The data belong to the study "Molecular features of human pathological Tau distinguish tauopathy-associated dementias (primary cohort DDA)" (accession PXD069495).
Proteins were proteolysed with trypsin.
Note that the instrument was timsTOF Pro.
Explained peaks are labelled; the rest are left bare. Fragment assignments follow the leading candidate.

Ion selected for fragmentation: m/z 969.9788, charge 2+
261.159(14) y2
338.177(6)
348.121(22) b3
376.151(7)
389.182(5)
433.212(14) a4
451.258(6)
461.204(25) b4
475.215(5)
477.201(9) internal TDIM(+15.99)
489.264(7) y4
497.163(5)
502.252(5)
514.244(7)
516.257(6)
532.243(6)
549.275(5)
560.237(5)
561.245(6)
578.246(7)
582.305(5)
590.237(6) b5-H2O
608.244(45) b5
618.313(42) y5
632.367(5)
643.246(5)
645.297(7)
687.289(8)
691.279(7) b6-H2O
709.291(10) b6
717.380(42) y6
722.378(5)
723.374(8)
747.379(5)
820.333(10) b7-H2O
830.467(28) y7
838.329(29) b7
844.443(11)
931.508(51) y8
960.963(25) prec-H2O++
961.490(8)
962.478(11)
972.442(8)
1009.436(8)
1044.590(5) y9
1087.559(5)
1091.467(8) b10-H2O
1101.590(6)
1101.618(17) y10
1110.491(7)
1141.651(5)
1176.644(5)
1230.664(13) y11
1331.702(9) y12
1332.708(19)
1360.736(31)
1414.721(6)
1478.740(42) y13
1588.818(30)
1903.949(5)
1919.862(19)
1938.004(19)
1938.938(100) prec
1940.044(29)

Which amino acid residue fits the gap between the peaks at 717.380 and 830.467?
The gap comes to 113.087. The residue that fits is leucine or isoleucine (L/I), residue mass 113.084.

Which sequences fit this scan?
MTDIM(+15.99)TEGITIVEDINK
Confidence: 0.99